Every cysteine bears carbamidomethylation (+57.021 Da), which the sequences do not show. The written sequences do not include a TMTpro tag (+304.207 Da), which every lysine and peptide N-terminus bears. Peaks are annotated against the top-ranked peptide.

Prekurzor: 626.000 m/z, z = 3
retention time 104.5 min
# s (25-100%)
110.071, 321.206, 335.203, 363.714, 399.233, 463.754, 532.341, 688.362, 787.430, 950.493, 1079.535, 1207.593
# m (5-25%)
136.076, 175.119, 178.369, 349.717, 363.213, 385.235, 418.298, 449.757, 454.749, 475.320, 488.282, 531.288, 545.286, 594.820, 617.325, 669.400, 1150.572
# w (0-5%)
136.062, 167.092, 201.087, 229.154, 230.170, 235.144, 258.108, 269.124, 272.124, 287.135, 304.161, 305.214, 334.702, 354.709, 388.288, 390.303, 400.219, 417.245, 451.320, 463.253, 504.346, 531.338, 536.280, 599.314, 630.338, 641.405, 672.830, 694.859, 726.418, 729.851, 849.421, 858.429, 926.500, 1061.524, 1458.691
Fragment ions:
175.119: y1
304.161: y2
417.245: y3
488.282: y4
617.325: y5
688.362: y6
787.430: y7
950.493: y8
1079.535: y9
1150.572: y10
1207.593: y11
672.830: y12^2+
1458.691: y14
729.851: y14^2+
418.298: b1
475.320: b2
532.341: b3
669.400: b4
335.203: b4^2+
726.418: b5
363.714: b5^2+
399.233: b6^2+
926.500: b7
463.754: b7^2+
545.286: b8^2+
594.820: b9^2+
630.338: b10^2+
694.859: b11^2+
287.135: y2-NH3
400.219: y3-NH3
599.314: y5-H2O
1061.524: y9-H2O
354.709: b5-H2O^2+
454.749: b7-H2O^2+
536.280: b8-H2O^2+
390.303: a1
504.346: a3
641.405: a4
201.087: AE internal
258.108: GAE internal
272.124: AEA internal
110.071: H immonium
136.076: Y immonium
305.214: tag ion
Best candidate: IGGHGAEYVAEALER
Est. probability: 99%
Modified residues: only the fixed ones
Theoretical neutral mass: 1874.9811 Da
Share of listed intensity explained: 84%
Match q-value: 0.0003
Protein: Alpha-globin (Hbat1, A8DUV1)
Taxon: Mus musculus
Residues whose order the peaks leave open: none

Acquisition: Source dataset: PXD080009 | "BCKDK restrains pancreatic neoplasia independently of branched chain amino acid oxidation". The specimen is from Mus musculus. Conditions of this sample: material: pancreas tissue; extract: phosphopeptide enrichment (Fe-NTA). Digestion enzyme: trypsin. Spectra from Orbitrap Fusion Lumos, fragmentation method HCD.